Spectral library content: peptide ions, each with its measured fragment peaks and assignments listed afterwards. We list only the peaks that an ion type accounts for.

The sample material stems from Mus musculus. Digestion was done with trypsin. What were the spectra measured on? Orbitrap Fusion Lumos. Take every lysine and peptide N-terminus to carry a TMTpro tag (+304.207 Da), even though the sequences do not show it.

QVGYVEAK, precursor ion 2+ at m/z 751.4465
136.08 <7.3%> "immonium Y"
305.21 <53.9%> "whole tag"
405.28 <20.2%> "a1"
433.27 <100.0%> "b1"
451.32 <71.1%> "y1"
504.35 <15.1%> "a2"
522.36 <33.7%> "y2"
532.34 <34.6%> "b2"
589.36 <23.1%> "b3"
633.39 <9.2%> "y3-H2O"
651.40 <39.2%> "y3"
823.50 <7.5%> "a5"
851.49 <36.2%> "b5"
913.53 <9.9%> "y5"
970.55 <38.9%> "y6"
980.54 <43.5%> "b6"
1051.57 <19.5%> "b7"
1069.62 <27.4%> "y7"
Reliability: 0.99

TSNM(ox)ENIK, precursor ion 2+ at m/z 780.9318
305.21 <43.3%> "whole tag"
378.27 <9.6%> "a1"
406.26 <75.0%> "b1"
451.32 <100.0%> "y1"
475.29 <7.0%> "b2-H2O"
493.29 <20.4%> "b2"
564.40 <31.6%> "y2"
579.34 <27.7%> "a3"
607.34 <29.6%> "b3"
678.45 <30.0%> "y3"
690.38 <11.4%> "b4-CH4SO"
754.38 <7.9%> "b4"
789.48 <10.4%> "y4-H2O"
807.49 <16.8%> "y4"
819.42 <27.6%> "b5-CH4SO"
883.41 <10.8%> "b5"
890.53 <15.2%> "y5-CH4SO"
933.46 <58.4%> "b6-CH4SO"
997.46 <19.2%> "b6"
1004.57 <12.0%> "y6-CH4SO"
1046.54 <40.7%> "b7-CH4SO"
1082.55 <7.8%> "a7"
1091.60 <20.5%> "y7-CH4SO"
1110.54 <12.9%> "b7"
1155.59 <7.0%> "y7"
Reliability: 0.99